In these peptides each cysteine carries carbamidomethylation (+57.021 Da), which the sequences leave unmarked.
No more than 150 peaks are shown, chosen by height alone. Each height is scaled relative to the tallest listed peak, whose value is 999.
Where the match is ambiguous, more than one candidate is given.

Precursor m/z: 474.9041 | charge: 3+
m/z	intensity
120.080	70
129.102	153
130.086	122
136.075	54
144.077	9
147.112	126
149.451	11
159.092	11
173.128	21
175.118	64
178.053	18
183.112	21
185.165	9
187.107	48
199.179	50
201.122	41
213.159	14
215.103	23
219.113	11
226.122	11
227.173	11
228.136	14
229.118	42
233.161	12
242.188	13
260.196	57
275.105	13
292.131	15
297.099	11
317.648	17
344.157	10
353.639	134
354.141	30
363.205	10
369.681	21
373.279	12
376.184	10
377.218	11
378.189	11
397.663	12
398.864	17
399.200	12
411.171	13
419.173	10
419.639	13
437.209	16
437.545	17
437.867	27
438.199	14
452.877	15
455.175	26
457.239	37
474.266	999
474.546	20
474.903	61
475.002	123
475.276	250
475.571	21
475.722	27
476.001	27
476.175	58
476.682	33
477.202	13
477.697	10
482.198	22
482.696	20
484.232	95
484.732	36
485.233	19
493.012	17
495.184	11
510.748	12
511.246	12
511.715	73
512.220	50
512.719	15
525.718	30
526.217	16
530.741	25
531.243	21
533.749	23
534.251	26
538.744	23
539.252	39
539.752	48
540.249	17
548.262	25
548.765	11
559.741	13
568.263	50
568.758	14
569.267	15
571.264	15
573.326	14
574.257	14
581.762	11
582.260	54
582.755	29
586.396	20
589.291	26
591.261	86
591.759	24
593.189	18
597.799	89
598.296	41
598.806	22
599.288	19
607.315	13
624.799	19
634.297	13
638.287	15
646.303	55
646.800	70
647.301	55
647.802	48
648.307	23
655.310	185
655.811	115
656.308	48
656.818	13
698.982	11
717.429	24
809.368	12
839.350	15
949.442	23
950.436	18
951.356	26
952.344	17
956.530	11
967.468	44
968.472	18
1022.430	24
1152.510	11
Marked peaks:
- y1+ +K, 147.112
- y2+ +L, 260.196
- y3+ +L, 373.279
- y5+ +NV, 586.396
- y6+ +M, 717.429
- y8+ +PD(ca), 967.468
- y8++, 484.232
- y9++ +Q, 548.262
- y10++ +V, 597.799
- y10+++, 398.864
- y11++ +D, 655.310
- y11+++, 437.209
- b2+ +LD, 229.118
- b8+, 951.356
- y1-H2O+, 129.102
- y1-NH3+, 130.086
- y2-H2O+, 242.188
- y8-H2O+, 949.442
- y9-H2O++, 539.252
- y9-NH3++, 539.752
- y10-NH3++, 589.291
- y11-H2O++, 646.303
- y11-NH3++, 646.800
- a2+, 201.122
- precursor+++, 474.903
- y10+++ isotope, 399.200
- y11+++ isotope, 437.545
- y8++ isotope, 484.732
- y8++ 2nd isotope, 485.233
- y9-NH3++ isotope, 540.249
- y9++ isotope, 548.765
- y10++ isotope, 598.296
- y11-NH3++ isotope, 647.301
- y11-NH3++ 2nd isotope, 647.802
- y11-NH3++ 3rd isotope, 648.307
- y11++ isotope, 655.811
- y11++ 2nd isotope, 656.308
- y8+ isotope, 968.472
Call: LDVQPDMNVLLK, carrying a calcium ion in place of two protons (+37.947 Da) at an undetermined site, probability 0.90
From protein: Serpin peptidase inhibitor, clade G (C1 inhibitor), member 1 (serping1, A0A8C4IUI1) | Neutral mass: 1421.690 Da

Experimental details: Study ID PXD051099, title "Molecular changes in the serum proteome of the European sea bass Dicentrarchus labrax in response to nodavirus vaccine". Sample organism: Dicentrarchus labrax. Recorded for this sample: material: blood serum. The enzyme used for digestion was trypsin. Instrument of acquisition: Orbitrap Exploris 480.